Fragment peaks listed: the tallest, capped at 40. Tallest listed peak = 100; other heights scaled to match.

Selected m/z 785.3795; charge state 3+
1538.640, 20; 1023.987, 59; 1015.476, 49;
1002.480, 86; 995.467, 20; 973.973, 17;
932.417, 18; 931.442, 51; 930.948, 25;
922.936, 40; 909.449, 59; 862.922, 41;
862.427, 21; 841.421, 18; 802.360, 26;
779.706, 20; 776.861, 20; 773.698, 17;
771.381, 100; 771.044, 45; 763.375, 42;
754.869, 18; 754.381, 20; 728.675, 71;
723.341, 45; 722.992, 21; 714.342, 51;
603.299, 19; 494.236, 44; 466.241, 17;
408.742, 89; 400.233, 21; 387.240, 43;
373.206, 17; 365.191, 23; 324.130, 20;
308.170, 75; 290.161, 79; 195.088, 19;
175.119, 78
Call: GIHGEHSESEGGVFDLSNK[+43.0058]RR (about even)
Neutral mass: 2353.117 Da
Assignments:
- 175.119: y1
- 195.088: int(HG)
- 290.161: b3-H2O
- 308.170: b3
- 324.130: int(HGE)
- 365.191: b4
- 400.233: y6-NH3 2+
- 408.742: y6 2+
- 466.241: a5
- 494.236: b5
- 728.675: y19 3+
- 754.381: y13 2+
- 779.706: prec-NH3 3+
- 862.427: y15 2+
- 862.922: y15 2+ M+1
- 930.948: y16 2+
- 931.442: y16 2+ M+1
- 995.467: y17 2+
- 1015.476: y18-NH3 2+
- 1023.987: y18 2+
- 1538.640: b15

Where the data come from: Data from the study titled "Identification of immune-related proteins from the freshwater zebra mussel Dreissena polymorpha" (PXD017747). In terms of species, the sample is from Dreissena polymorpha. Enzyme: trypsin. The measurements were made on Q Exactive HF.